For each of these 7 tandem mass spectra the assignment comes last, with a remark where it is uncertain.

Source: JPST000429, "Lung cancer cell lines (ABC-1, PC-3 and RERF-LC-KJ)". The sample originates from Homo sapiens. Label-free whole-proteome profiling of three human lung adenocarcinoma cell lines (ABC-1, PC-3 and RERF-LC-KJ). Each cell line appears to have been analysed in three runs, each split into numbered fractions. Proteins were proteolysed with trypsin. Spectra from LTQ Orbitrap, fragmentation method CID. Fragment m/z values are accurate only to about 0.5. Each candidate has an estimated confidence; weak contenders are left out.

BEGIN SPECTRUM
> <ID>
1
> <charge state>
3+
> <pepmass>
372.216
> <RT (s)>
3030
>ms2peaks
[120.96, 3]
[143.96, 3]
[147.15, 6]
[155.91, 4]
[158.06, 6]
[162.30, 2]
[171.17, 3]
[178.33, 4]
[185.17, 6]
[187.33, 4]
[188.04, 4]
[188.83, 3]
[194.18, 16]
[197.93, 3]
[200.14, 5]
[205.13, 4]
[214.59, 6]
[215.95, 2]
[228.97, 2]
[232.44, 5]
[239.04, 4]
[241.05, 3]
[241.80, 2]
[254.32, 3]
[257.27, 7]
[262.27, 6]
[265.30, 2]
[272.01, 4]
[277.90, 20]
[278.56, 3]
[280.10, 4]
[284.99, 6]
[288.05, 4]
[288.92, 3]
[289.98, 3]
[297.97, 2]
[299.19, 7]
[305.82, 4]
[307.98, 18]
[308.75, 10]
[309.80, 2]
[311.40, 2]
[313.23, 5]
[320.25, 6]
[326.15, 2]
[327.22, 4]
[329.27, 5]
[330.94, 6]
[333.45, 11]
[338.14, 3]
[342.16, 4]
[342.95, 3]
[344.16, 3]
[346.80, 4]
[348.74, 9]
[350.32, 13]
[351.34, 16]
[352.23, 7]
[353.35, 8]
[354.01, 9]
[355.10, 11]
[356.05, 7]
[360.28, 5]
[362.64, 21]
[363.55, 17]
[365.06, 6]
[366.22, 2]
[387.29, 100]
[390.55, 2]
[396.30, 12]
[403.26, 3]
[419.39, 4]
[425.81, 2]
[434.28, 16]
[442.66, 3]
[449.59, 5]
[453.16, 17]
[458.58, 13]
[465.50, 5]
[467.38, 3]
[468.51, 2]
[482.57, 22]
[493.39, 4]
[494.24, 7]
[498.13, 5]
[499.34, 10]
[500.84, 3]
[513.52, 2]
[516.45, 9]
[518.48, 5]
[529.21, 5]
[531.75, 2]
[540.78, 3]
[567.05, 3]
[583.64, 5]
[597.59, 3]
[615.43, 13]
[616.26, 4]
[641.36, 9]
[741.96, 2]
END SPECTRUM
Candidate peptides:
- SEPGQVKAAVK isolated at M+1: 0.60
Marked peaks: y1 = 147.15, b4-18 = 353.35, b5 = 499.34, y5 = 516.45, y6 = 615.43, y6 iso1 = 616.26

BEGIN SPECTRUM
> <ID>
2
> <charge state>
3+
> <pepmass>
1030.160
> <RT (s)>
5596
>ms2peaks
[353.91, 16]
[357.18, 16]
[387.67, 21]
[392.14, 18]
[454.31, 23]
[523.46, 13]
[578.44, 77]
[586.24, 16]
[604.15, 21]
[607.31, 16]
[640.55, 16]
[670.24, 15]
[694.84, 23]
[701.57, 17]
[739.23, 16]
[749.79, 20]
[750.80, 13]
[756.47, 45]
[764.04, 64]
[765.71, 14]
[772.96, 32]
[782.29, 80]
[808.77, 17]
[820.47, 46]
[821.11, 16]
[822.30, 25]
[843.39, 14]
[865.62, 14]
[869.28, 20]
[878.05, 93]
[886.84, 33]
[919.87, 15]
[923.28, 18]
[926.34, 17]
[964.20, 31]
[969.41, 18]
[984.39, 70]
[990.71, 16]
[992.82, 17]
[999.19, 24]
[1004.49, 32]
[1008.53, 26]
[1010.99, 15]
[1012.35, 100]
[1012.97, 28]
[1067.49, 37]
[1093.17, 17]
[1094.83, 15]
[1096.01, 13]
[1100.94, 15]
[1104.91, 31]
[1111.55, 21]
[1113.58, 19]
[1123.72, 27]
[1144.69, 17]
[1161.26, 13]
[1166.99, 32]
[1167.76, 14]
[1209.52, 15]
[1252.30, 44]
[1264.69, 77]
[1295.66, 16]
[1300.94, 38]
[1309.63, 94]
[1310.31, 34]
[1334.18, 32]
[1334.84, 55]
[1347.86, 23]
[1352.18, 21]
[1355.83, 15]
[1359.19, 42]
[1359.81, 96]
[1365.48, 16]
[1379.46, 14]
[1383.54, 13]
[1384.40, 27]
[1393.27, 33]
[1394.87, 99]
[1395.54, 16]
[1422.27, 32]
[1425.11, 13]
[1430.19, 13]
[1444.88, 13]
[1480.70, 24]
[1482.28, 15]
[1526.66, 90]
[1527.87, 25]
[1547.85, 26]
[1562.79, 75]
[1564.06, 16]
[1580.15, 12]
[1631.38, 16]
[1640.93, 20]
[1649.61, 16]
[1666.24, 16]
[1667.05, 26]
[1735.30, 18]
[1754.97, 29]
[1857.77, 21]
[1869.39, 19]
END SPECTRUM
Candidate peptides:
- AEVMAPDVEVSLPSVETDVQAPGSM[Oxidation]LDGAR isolated at M+2: 0.35
Marked peaks: y15^2 = 782.29, y8 = 822.30, b17^2 = 878.05, y10 = 990.71, y15 = 1562.79, b17 = 1754.97

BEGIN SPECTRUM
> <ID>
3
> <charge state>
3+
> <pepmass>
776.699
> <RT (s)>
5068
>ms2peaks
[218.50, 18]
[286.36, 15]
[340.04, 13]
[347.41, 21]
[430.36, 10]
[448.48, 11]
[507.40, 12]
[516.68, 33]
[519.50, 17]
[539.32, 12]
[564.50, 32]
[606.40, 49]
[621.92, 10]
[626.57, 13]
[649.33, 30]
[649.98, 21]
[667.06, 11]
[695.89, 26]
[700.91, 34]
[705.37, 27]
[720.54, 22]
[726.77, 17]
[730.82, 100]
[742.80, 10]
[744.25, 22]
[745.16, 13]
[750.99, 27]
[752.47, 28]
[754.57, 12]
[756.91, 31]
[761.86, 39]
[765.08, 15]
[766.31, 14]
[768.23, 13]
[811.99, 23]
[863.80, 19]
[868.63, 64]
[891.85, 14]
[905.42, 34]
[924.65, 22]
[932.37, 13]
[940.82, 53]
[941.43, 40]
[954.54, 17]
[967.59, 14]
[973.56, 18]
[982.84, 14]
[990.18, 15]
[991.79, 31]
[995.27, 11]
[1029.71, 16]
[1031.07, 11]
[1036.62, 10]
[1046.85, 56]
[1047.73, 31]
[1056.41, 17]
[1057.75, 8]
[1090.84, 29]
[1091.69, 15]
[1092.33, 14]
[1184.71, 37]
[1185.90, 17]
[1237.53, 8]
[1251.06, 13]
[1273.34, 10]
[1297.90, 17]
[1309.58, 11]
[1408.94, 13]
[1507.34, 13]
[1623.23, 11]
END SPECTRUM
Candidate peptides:
- LINEPSNDWDIYYWATEAK: 0.99
Mods: none
Cleavages seen: 8 of 18
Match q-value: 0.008
Order not fixed by the main ion series: L1-D10, A18-K19
Marked peaks: y2 = 218.50, y3 = 347.41, y4-18 = 430.36, y4 = 448.48, y8^2 = 516.68, y5 = 519.50, b11^2 = 649.33, y6 = 705.37, b12^2 = 730.82, y7 = 868.63, b14^2 = 905.42, b15^2 = 940.82, b16-18^2 = 982.84, b16^2 = 991.79, b17^2 = 1056.41, b10 = 1184.71, b10 iso1 = 1185.90, b11 = 1297.90

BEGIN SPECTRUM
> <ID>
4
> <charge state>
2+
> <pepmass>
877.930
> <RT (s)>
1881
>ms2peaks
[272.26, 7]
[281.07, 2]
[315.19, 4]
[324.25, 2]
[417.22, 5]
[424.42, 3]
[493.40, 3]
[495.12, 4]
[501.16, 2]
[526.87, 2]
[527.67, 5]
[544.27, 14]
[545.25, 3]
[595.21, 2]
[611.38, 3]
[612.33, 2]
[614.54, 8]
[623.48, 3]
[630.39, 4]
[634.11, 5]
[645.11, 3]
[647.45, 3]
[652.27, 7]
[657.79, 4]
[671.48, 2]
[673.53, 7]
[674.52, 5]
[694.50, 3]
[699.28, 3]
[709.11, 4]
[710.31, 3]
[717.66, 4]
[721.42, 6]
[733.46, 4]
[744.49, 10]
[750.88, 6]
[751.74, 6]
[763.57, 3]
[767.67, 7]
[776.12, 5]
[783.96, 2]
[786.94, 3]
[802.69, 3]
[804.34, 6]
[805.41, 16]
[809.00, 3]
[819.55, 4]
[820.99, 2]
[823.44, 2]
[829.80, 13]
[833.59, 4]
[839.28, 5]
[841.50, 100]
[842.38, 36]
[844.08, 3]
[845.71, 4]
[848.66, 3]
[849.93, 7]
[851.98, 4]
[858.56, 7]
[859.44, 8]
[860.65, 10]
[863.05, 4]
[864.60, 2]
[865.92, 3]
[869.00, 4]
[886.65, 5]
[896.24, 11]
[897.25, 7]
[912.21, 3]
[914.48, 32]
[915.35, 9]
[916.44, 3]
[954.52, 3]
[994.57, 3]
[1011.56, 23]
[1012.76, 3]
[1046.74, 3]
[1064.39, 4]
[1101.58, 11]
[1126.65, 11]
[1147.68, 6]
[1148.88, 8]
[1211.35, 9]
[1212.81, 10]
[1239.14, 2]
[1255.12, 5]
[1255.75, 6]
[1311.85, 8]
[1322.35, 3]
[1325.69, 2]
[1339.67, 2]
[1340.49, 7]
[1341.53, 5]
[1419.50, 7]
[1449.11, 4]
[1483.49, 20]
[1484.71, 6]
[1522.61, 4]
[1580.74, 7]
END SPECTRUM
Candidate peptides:
- GEQVSQN[Deamidated]GLPAEQGSPR: 0.90
Mods: deamidation on N7
Cleavages seen: 10 of 16
Order not fixed by the main ion series: G1-Q3, V4-S5, N7-G8, P10-A11, G14-S15
Marked peaks: y2 = 272.26, b3 = 315.19, b5 = 501.16, y5 = 544.27, y5 iso1 = 545.25, b6-18 = 611.38, y6 = 673.53, y7 or b7 = 744.49, y8-18 = 823.44, y8 = 841.50, y8 iso1 = 842.38, b9-18 = 896.24, b9-18 iso1 = 897.25, b9 = 914.48, b9 iso1 = 915.35, y9 = 954.52, y10 or b10 = 1011.56, y11 = 1126.65, b12 = 1211.35, b13 = 1339.67, b15 = 1483.49, b16 = 1580.74

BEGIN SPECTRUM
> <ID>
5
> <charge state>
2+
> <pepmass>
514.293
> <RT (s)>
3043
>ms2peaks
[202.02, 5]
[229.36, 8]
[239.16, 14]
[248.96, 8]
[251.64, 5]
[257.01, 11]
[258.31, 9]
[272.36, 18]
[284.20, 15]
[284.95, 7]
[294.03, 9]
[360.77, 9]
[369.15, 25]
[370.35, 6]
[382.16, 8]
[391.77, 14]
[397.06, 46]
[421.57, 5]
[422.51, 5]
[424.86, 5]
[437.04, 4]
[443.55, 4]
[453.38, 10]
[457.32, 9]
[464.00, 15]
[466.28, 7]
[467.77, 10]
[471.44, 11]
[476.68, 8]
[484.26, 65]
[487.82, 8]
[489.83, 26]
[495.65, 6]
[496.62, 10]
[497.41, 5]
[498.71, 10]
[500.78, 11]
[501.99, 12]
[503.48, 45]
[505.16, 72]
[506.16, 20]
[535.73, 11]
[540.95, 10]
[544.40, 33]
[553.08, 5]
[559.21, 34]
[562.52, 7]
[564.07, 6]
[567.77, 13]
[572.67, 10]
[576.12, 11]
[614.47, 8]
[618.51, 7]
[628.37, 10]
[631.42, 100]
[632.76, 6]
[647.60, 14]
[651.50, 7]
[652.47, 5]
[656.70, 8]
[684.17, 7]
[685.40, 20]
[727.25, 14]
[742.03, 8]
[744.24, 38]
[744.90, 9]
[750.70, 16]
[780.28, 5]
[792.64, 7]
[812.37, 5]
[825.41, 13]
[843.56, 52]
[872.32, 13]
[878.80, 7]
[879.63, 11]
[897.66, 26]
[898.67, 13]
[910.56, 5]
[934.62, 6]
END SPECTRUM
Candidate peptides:
- LAVLSSSLTH: 0.99
Mods: none
Cleavages seen: 7 of 9
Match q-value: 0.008
Order not fixed by the main ion series: L1-A2, S7-L8
Marked peaks: y2-18 = 239.16, y2 = 257.01, b3 = 284.20, b4 = 397.06, y4 = 457.32, b5-18 = 466.28, b5 = 484.26, precursor-18^2 = 505.16, y5 = 544.40, y6 = 631.42, y7 = 744.24, y8-18 = 825.41, y8 = 843.56, b9 = 872.32

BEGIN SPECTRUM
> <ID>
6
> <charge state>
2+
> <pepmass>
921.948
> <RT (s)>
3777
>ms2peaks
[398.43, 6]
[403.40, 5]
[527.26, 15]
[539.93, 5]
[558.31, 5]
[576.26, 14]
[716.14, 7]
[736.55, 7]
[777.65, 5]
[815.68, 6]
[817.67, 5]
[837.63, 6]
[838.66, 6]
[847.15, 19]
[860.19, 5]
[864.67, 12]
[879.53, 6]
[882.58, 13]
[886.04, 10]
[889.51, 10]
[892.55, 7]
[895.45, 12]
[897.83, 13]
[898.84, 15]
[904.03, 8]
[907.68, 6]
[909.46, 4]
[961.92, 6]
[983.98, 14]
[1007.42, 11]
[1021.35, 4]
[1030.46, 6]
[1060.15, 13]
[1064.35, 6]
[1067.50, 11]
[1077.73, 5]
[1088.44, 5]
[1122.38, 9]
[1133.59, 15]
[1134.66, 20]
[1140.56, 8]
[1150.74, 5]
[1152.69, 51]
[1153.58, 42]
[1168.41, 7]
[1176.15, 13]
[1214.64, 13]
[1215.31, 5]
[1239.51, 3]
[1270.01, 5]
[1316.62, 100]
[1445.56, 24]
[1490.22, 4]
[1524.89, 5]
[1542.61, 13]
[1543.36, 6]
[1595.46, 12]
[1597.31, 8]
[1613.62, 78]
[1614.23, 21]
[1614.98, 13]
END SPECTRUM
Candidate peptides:
- ALNVEPDGTGLTC[+71.0371]SLAPN: 0.90
Marked peaks: b4 = 398.43, b5 = 527.26, b9-18 = 879.53, y8 = 889.51, y10-17 = 1030.46, b11 = 1067.50, a12 = 1140.56, b12-18 = 1150.74, b12 = 1168.41, y13 = 1316.62, y14 = 1445.56, b15-18 = 1524.89, b15 = 1542.61, b16 = 1613.62

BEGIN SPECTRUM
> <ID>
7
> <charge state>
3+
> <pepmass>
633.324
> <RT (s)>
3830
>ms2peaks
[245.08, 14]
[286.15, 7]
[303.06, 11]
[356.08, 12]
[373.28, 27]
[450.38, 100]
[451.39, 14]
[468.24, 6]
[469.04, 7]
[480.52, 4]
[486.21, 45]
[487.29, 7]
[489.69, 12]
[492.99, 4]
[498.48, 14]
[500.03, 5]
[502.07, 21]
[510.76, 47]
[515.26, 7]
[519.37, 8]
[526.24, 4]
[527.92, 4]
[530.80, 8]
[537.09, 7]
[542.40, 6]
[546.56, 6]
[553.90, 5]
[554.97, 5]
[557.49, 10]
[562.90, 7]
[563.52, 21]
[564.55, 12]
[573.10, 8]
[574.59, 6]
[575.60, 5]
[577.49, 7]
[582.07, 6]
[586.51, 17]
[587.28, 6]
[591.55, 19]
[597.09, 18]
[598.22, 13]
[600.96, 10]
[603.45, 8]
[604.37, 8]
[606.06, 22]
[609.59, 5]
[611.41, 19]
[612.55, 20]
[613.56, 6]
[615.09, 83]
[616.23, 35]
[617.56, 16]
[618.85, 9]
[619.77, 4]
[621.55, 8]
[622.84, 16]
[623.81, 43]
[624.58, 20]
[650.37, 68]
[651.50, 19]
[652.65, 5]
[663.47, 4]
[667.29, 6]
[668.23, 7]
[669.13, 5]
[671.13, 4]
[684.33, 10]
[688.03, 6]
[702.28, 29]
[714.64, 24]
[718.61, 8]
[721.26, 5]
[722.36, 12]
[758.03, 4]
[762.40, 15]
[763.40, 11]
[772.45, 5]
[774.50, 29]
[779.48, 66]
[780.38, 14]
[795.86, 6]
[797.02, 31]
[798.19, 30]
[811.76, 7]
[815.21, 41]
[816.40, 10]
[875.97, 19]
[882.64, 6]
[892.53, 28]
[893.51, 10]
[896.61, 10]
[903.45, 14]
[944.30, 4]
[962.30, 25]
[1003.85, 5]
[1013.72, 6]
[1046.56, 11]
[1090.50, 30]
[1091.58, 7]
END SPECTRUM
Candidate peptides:
- LVSAMISAEGEVMEFRK isolated at M+1: 0.98
Mods: none
Cleavages seen: 9 of 16
Order not fixed by the main ion series: V2-M5, G10-E14
Marked peaks: y2 = 303.06, y3 = 450.38, y3 iso1 = 451.39, y8^2 = 498.48, b5 = 502.07, y9^2 = 562.90, b6 = 615.09, b6 iso1 = 616.23, b7-18 = 684.33, b7 = 702.28, b16^2 = 875.97, y16^2 = 892.53